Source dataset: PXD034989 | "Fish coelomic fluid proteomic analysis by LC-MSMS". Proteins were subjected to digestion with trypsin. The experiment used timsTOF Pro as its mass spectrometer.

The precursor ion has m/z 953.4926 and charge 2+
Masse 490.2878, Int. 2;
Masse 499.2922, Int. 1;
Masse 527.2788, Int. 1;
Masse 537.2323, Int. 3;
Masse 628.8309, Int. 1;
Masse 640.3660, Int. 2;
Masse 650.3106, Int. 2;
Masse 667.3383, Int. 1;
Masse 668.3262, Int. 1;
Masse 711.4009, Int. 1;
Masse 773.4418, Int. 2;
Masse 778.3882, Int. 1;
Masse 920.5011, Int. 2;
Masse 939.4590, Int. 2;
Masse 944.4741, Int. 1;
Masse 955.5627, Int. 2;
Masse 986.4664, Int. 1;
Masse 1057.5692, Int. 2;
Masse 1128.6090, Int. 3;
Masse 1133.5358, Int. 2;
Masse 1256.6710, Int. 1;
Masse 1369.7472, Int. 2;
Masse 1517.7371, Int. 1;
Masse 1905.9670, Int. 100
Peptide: [-17.0265]-QYVYLQAHFPSVTLEK
Probability correct: 0.99
Other contenders: none in contention
Molecular formula: C91H132N20O25
Mass error: +1.8 ppm
Matched intensity: 92%
Residues the ladder does not order: Q1-Y4, P10-V12, L14-K16
Peak annotations: {"490.29": "y4", "537.23": "b4", "628.83": "y11²⁺", "650.31": "b5", "773.44": "y7", "778.39": "b6", "920.50": "y8", "944.47": "parent-H2O²⁺", "986.47": "b8", "1057.57": "y9", "1128.61": "y10", "1133.54": "b9", "1256.67": "y11", "1369.75": "y12", "1517.74": "b13", "1905.97": "parent"}